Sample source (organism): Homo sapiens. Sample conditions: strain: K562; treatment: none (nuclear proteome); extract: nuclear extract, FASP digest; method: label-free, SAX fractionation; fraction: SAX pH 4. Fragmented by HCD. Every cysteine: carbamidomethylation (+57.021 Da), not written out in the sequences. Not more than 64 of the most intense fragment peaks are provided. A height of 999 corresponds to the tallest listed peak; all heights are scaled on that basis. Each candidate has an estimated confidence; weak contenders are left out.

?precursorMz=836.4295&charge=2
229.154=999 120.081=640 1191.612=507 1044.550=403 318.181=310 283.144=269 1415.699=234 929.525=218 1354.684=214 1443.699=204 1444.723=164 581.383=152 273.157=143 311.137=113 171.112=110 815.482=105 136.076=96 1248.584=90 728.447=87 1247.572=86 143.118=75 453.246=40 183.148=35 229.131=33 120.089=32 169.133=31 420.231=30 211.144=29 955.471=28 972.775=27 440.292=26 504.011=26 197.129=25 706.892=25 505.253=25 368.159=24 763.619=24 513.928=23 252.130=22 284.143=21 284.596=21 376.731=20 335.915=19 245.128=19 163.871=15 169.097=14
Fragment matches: y2 = 229.154, y5 = 581.383, y6 = 728.447, y7 = 815.482, y8 = 929.525, y9 = 1044.550, y10 = 1191.612, y11 = 1354.684, b2 = 171.112, b3 = 318.181, b10 = 1247.572, b12 = 1443.699, y2-H2O = 211.144, a2 = 143.118, internal PV-CO = 169.133, internal PV = 197.129, internal FY-CO = 283.144, internal FY = 311.137, internal NSFR = 505.253, Imm-F = 120.081, Imm-Y = 136.076, b10 M+1 = 1248.584
Proposed sequence: GLFYFDNSFRPVPL
ID confidence: 99%
Mods: none
Molecular formula: C82H114N18O20
Matched intensity: 82%
Bonds covered: 10 of 13
Taxon: Homo sapiens
Measured neutral mass: 1670.844 Da
Order taken from the database: G1-L2, P11-V12, P13-L14